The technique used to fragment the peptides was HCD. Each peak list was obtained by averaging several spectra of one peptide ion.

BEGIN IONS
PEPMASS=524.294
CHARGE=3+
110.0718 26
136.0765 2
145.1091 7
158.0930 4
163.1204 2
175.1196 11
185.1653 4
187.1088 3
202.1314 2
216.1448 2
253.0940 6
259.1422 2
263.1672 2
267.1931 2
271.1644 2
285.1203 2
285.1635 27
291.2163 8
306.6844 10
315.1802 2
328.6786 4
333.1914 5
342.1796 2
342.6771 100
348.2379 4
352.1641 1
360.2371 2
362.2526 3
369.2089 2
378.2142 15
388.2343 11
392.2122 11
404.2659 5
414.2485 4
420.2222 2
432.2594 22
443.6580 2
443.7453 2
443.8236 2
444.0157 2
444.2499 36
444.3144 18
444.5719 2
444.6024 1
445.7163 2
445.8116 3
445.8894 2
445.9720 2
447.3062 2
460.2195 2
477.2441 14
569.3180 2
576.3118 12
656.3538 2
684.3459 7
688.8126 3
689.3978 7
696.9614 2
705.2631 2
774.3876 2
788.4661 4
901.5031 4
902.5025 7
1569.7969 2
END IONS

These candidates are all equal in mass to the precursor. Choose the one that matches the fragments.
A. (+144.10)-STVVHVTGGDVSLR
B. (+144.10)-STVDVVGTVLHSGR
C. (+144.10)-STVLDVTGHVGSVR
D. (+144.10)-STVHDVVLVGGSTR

Choice D ((+144.10)-STVHDVVLVGGSTR). For the b and y ions, the match counts are 3 for A, 5 for B, 3 for C and 13 for D.

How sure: 99%
Peak identities:
  110.0718 imm. H
  145.1091 cleaved tag
  158.0930 y1-17
  175.1196 y1
  253.0940 int. HD
  259.1422 y2-17
  285.1635 b4^2
  315.1802 b2-18
  333.1914 b2
  342.6771 b5^2
  352.1641 int. VHD
  392.2122 b6^2
  404.2659 a3
  414.2485 b3-18
  420.2222 y4
  432.2594 b3
  460.2195 y5-17
  477.2441 y5
  569.3180 b4
  576.3118 y6
  656.3538 a5
  684.3459 b5
  689.3978 y7
  788.4661 y8